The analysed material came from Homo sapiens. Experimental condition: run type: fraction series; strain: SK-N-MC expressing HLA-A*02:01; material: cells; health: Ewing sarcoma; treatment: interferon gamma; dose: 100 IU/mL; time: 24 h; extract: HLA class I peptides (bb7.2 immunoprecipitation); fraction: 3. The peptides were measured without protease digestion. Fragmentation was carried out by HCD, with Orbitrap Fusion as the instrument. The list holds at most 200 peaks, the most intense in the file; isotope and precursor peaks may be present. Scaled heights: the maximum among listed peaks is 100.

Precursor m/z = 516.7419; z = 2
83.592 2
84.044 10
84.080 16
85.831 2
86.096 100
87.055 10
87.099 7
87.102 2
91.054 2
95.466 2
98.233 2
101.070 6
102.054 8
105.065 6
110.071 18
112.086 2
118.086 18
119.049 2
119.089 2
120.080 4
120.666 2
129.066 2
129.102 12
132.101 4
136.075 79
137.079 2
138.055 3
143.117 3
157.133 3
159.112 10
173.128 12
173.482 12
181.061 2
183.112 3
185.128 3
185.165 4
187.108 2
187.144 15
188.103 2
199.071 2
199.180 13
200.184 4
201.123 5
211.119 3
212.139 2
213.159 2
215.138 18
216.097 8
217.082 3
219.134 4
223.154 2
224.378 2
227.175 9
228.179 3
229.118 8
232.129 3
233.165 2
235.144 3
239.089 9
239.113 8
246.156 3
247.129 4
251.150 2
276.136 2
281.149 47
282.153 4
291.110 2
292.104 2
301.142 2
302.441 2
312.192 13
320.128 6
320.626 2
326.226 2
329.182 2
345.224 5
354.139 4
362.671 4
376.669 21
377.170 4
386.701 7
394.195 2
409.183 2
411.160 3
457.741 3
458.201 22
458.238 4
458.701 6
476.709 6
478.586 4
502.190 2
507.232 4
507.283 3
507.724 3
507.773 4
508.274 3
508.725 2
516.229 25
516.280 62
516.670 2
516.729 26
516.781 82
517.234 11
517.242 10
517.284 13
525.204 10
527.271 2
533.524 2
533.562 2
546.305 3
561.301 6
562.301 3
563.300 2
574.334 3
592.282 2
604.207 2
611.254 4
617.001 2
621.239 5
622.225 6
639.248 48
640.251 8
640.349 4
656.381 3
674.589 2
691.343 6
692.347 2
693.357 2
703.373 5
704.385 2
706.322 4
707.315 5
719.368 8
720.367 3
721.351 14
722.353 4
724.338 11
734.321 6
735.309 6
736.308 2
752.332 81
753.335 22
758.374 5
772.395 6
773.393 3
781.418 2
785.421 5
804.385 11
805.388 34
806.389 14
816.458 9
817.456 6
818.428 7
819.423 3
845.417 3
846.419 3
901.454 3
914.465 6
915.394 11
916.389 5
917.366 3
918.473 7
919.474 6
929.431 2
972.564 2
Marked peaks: 86.096 is Imm-L/I, 87.055 is Imm-N, 87.099 is Imm-L/I isotope, 110.071 is Imm-H, 118.086 is y(1), 119.089 is y(1) isotope, 136.075 is Imm-Y, 137.079 is Imm-Y isotope, 199.071 is internal TD-H2O, 211.119 is a(2), 217.082 is internal TD, 239.113 is b(2), 281.149 is y(2), 282.153 is y(2) isotope, 320.128 is b(6)²⁺, 320.626 is b(6)²⁺ isotope, 354.139 is b(3), 376.669 is b(7)²⁺, 377.170 is b(7)²⁺ isotope, 411.160 is b(4), 458.201 is b(8)²⁺, 458.701 is b(8)²⁺ isotope, 525.204 is b(5), 611.254 is a(6), 621.239 is b(6)-H2O, 622.225 is b(6)-NH3, 639.248 is b(6), 640.251 is b(6) isotope, 724.338 is a(7), 734.321 is b(7)-H2O, 735.309 is b(7)-NH3, 736.308 is b(7)-NH3 isotope, 752.332 is b(7), 753.335 is b(7) isotope, 915.394 is b(8), 916.389 is b(8) isotope
Peptide call: HTDGNNIYV [99%]
Mods: none | Formula: C44H65N13O16 | Theoretical neutral mass: 1031.4672 Da | Backbone bonds with an ion: 7 of 8 | From protein: Zinc finger protein 800 (ZNF800, Q2TB10) | Position in protein: 508-516 | Species: Homo sapiens | Observed mass: 1031.469 Da